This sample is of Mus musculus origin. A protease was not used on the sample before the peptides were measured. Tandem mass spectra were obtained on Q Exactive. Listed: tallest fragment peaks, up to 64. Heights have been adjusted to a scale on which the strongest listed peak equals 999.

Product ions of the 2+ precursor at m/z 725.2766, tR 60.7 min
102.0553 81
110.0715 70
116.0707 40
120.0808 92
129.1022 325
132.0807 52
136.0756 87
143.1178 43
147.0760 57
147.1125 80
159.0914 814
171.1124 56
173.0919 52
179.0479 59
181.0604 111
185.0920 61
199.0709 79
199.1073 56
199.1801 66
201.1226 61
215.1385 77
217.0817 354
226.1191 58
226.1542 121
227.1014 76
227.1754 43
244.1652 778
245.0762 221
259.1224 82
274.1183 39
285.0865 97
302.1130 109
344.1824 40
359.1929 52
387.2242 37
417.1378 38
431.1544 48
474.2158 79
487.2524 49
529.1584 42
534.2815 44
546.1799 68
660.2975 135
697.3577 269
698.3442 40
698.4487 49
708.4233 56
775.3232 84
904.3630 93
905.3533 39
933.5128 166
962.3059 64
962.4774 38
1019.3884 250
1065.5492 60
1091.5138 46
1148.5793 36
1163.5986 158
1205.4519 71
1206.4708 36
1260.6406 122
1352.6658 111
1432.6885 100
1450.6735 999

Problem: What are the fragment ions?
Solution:
y1+ 147.11
y2+ 244.17
y3+ 359.19
y4+ 474.22
y5+ 660.30
y6+ 775.32
y7+ 904.36
y8+ 1019.39
b2+ 245.08
b3+ 431.15
b4+ 546.18
y1-H2O+ 129.10
y2-H2O+ 226.15
a2+ 217.08
internal DWD 417.14
E immonium 102.06
W immonium 159.09

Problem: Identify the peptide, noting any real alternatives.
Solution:
1. DEWDEDWDDPK (0.99)

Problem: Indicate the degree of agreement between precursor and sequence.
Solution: The calculated m/z equals 725.2757; accordingly, the error equals +1.3 ppm.

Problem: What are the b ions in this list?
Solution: b2, b3 and b4.

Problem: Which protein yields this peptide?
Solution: Sorting nexin-9 (Snx9, Q91VH2), residues 162 to 172.